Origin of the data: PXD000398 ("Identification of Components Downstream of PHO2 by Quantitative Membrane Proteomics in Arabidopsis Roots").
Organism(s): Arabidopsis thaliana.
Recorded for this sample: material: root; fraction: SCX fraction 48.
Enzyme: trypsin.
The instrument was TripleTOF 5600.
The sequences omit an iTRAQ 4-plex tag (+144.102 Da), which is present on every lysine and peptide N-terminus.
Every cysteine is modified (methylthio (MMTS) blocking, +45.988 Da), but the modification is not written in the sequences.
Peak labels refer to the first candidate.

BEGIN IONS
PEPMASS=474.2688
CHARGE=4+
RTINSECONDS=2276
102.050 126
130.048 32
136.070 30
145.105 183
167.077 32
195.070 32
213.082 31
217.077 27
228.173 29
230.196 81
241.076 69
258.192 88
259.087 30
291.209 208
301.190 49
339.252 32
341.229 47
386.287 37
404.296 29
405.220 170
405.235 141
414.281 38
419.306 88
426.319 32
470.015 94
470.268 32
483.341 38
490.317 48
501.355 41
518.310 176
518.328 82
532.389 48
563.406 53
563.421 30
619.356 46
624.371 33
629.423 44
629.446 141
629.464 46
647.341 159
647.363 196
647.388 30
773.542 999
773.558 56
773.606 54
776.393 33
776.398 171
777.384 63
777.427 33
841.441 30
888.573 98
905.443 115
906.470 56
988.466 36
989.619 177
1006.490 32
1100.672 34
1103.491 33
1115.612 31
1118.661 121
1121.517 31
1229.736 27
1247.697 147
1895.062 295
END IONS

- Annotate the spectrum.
  y1+ 291.209, y2+ 563.406, y4+ 773.542, y5+ 888.573, y6+ 989.619, y7+ 1118.661, y8+ 1247.697, b1+ 258.192, b2+ 405.235, b3+ 518.310, b4+ 647.363, b5+ 776.398, b6+ 905.443, b7+ 1006.490, b8+ 1121.517, y7-H2O+ 1100.672, b2-CH4SO+ 341.229, b6-CH4SO+ 841.441, b7-H2O+ 988.466, b8-H2O+ 1103.491, a1+ 230.196, a3+ 490.317, a4+ 619.356, parent-NH3++++ 470.015, int(LK) 386.287, int(PLK) 483.341, parent-NH3++++ isotope 470.268

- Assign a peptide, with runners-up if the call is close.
  IM(+15.99)LEEETDPLKK
Confidence: 99%

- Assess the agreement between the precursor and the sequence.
  The error is -1.8 ppm, given a calculated m/z of 474.2696.

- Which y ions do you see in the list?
  y1, y2, y4, y5, y6, y7 and y8.

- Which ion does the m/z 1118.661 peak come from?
  m/z 1118.661: y7+, the last 7 residues (ETDPLKK), charge 1+.

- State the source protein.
  Peroxisomal membrane protein PEX14 (PEX14, Q9FXT6), residues 188 to 199 (not unique: other genes encoding it, 2).